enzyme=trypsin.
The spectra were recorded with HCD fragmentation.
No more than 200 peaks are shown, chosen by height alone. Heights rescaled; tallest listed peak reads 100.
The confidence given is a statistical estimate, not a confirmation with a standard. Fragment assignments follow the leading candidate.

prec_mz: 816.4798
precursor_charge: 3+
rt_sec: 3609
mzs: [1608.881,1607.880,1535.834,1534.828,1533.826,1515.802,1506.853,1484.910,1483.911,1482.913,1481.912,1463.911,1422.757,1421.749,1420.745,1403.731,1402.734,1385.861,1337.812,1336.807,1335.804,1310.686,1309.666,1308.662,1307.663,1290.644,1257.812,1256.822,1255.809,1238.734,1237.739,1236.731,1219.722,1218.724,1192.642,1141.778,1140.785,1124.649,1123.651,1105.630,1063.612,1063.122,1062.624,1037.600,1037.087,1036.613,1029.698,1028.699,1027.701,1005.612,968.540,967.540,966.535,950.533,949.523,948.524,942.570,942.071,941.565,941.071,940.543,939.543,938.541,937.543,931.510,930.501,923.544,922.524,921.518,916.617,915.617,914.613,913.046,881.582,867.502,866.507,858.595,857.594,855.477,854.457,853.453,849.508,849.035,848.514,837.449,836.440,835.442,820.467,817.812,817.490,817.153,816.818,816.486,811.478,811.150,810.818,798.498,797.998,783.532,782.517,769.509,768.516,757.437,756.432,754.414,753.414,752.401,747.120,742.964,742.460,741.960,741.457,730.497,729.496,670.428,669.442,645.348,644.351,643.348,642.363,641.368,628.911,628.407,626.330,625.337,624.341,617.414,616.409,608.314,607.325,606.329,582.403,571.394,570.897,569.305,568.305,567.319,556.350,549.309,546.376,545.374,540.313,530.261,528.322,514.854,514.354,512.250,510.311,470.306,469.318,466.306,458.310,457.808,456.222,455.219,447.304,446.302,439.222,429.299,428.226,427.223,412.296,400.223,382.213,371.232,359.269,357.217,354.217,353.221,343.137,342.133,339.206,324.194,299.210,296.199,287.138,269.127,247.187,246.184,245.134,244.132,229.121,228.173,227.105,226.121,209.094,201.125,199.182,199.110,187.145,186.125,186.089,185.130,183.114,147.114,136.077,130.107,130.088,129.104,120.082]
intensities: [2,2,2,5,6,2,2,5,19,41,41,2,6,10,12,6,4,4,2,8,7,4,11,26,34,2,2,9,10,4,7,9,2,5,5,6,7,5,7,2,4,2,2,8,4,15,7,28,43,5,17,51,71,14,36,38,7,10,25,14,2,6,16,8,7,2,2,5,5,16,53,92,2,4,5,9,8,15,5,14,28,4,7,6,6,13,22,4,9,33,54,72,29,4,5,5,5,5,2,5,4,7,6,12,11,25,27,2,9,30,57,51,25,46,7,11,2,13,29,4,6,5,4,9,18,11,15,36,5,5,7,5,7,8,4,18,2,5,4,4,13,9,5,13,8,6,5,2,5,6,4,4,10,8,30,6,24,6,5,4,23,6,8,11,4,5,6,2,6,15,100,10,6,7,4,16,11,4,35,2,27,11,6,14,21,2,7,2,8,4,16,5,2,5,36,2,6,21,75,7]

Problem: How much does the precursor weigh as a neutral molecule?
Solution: (m/z − 1.00728) × 3 = 2446.418 Da.

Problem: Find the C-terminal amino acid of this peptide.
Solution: Residue: lysine (K).

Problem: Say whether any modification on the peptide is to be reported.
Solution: Yep: cyclisation to pyroglutamate on the N-terminus.

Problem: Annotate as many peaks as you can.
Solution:
129.104,y1-H2O
130.088,y1-NH3
130.107,y1-H2O M+1
147.114,y1
183.114,a2
185.130,internal IA
186.089,internal GQ
186.125,internal KG
199.110,internal PE-CO
201.125,internal SI
209.094,internal PE-H2O
227.105,internal PE
228.173,y2-H2O
229.121,internal ID
244.132,internal DK
245.134,internal DK M+1
246.184,y2
247.187,y2 M+1
269.127,internal GQT-H2O
287.138,internal GQT
296.199,a3
299.210,internal LGK
324.194,b3
342.133,internal PED
343.137,internal PED M+1
357.217,internal IDK
359.269,y3
371.232,internal IAVS
400.223,internal GQTI
412.296,internal ILGK
427.223,b8²⁺
429.299,y8²⁺
439.222,b4
446.302,y4
447.304,y4 M+1
455.219,internal IPED
456.222,internal IPED M+1
457.808,y9²⁺
458.310,y9²⁺ M+1
514.354,y10²⁺
514.854,y10²⁺ M+1
545.374,y5
546.376,y5 M+1
549.309,b5-H2O
567.319,b5
568.305,internal PEDIL
569.305,internal PEDIL M+1
570.897,y11²⁺
571.394,y11²⁺ M+1
606.329,b6-H2O
616.409,y6
617.414,y6 M+1
624.341,b6
628.407,y12²⁺
628.911,y12²⁺ M+1
729.496,y7
730.497,y7 M+1
741.457,y14²⁺
741.960,y14²⁺ M+1
742.460,y14²⁺ M+2
742.964,y14²⁺ M+3
752.401,b7
797.998,y15²⁺
798.498,y15²⁺ M+1
810.818,precursor-NH3³⁺
811.150,precursor-NH3³⁺ M+1
811.478,precursor-NH3³⁺ M+2
816.486,precursor³⁺
816.818,precursor³⁺ M+1
817.153,precursor³⁺ M+2
817.490,precursor³⁺ M+3
835.442,b8-H2O
836.440,b8-H2O M+1
837.449,b8-H2O M+2
853.453,b8
854.457,b8 M+1
857.594,y8
858.595,y8 M+1
914.613,y9
915.617,y9 M+1
916.617,y9 M+2
938.541,a9
939.543,a9 M+1
940.543,a9 M+2
941.071,y18²⁺
941.565,y18²⁺ M+1
942.071,y18²⁺ M+2
942.570,y18²⁺ M+3
948.524,b9-H2O
949.523,b9-H2O M+1
950.533,b9-H2O M+2
966.535,b9
967.540,b9 M+1
968.540,b9 M+2
1027.701,y10
1028.699,y10 M+1
1029.698,y10 M+2
1062.624,y20²⁺
1063.122,y20²⁺ M+1
1140.785,y11
1192.642,b11
1255.809,y12
1256.822,y12 M+1
1290.644,b12-NH3
1307.663,b12
1308.662,b12 M+1
1309.666,b12 M+2
1402.734,b13-H2O
1403.731,b13-NH3
1420.745,b13
1421.749,b13 M+1
1422.757,b13 M+2
1463.911,y14-H2O
1481.912,y14
1482.913,y14 M+1
1483.911,y14 M+2
1484.910,y14 M+3
1533.826,b14
1534.828,b14 M+1
1535.834,b14 M+2

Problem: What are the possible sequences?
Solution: [-17.0265]-QVIDKGQTIPEDILGKIAVSIVK - 99%

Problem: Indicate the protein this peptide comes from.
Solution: Dual specificity mitogen-activated protein kinase kinase 6 (MAP2K6, P52564), residues 142 to 164.

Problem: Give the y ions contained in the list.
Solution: y1, y2, y3, y4, y5, y6, y7, y8, y9, y10, y11, y12, y14, y15, y18 and y20.

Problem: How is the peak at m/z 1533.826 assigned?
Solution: m/z 1533.826 = b14; the first 14 residues (QVIDKGQTIPEDIL), charge 1+.